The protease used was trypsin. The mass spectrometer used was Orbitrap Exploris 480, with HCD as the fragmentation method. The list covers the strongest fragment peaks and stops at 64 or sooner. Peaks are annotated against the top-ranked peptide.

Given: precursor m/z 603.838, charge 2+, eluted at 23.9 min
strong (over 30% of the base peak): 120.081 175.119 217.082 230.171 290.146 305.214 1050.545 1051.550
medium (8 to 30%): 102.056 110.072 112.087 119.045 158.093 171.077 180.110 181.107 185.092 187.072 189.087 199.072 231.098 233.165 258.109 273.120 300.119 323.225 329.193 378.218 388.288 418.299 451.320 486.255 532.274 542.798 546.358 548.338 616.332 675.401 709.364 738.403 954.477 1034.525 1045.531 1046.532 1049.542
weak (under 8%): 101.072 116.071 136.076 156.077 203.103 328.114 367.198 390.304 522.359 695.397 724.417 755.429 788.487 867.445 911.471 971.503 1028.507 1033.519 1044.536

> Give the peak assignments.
{"y1+": 175.119, "y2+": 290.146, "y4+": 532.274, "b1+": 418.299, "b2+": 546.358, "b3+": 675.401, "b4+": 788.487, "y1-NH3+": 158.093, "y2-NH3+": 273.120, "a1+": 390.304, "imm. Q": 101.072, "imm. E": 102.056, "imm. R-NH3": 112.087, "cleaved tag": 305.214}

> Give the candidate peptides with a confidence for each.
(tmtpro)-LQEIEDR
Conf.: very high, 98%

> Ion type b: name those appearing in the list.
b1, b2, b3 and b4.

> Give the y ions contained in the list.
y1, y2 and y4.